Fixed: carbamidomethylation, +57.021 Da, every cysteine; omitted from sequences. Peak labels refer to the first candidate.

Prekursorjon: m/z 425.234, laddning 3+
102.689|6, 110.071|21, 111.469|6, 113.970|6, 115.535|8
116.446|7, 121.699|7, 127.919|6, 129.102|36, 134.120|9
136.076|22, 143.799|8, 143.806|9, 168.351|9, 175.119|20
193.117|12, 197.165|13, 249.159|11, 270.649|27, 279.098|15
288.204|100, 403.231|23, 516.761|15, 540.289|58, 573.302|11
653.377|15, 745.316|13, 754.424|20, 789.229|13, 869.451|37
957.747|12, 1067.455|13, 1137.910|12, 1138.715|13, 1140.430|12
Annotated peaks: 110.07 (immonium H), 136.08 (immonium Y), 175.12 (y1), 270.65 (y4^2+), 279.10 (int(YD)), 288.20 (y2), 403.23 (y3), 516.76 (y8^2+), 540.29 (y4), 573.30 (y9^2+), 653.38 (y5), 754.42 (y6), 869.45 (y7)
Proposed sequence: KIYDTIHDIR
Match probability: 0.99
Mods: none
Chemical formula: C57H92N16O17
Theoretical neutral mass: 1272.6826 Da
Explained intensity: 62%
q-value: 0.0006
Protein: Catenin alpha-3 (CTNNA3, Q9UI47)
Observed mass: 1272.680 Da

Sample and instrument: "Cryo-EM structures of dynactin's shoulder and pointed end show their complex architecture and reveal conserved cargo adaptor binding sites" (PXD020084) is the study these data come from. The sample analysed here came from Homo sapiens. Structural study of the dynactin complex combining cryo-EM with crosslinking mass spectrometry to build models of the shoulder and pointed end. Purified dynactin was crosslinked with BS3, digested, and crosslinked peptides were enriched by strong cation exchange and size exclusion chromatography fractionation before LC-MS/MS; crosslinks support subunit assignment. Purified dynactin crosslinked with BS3, acetone precipitated, reduced, alkylated, Lys-C/trypsin digested; crosslinks enriched by SCX or peptide SEC fractionation; nanoLC on 50 cm EASY-Spray column, Orbitrap Fusion Lumos data-dependent acquisition. Experimental condition: run type: fraction series; material: purified dynactin complex from brain; treatment: BS3 crosslinking; dose: 1.5 mM BS3; time: 2 hours crosslinking at 4 °C; extract: strong cation exchange crosslink enrichment; fraction: SCX fractions 22-23. Cleaved with trypsin. For these measurements the instrument was Orbitrap Fusion Lumos.